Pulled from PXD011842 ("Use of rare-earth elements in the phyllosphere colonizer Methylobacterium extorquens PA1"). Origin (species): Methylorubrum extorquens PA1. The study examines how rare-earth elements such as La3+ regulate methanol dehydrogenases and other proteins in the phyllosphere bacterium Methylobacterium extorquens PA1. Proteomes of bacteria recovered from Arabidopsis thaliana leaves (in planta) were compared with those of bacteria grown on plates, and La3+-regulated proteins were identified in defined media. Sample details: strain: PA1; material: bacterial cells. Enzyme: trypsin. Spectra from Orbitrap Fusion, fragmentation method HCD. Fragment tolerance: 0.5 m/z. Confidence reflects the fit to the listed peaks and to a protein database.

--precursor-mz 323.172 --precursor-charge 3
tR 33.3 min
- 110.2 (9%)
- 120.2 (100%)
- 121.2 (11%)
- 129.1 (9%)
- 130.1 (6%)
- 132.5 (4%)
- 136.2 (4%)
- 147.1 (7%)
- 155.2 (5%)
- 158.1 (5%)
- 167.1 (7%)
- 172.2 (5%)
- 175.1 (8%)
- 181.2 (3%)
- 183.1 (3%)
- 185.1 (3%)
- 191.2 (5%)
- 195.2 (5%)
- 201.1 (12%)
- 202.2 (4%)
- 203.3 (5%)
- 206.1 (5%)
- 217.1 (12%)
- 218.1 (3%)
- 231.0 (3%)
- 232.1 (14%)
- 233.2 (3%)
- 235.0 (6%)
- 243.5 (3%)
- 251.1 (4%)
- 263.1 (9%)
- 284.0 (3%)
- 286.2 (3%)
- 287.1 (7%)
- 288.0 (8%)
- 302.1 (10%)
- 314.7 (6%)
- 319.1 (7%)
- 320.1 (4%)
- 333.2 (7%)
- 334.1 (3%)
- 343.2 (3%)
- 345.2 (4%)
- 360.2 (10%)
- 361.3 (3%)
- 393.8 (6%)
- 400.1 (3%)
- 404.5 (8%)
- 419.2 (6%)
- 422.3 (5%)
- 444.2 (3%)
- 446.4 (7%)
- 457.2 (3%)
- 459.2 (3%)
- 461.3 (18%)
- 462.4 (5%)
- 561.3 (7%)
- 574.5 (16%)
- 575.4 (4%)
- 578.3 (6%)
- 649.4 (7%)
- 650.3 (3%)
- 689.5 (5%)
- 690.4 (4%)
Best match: MFDLTGRK (99%)
PTMs: none
Calculated monoisotopic mass: 966.4957 Da
Explained intensity: 39%
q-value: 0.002
Fragment ions: F immonium 120.2 | y(1)-H2O 129.1 | y(1) 147.1 | a(2) 251.1 | y(5) 2+ 288.0 | y(3) 360.2 | y(3) M+1 361.3 | y(4) 461.3 | y(4) M+1 462.4 | y(5) 574.5 | y(5) M+1 575.4 | y(6) 689.5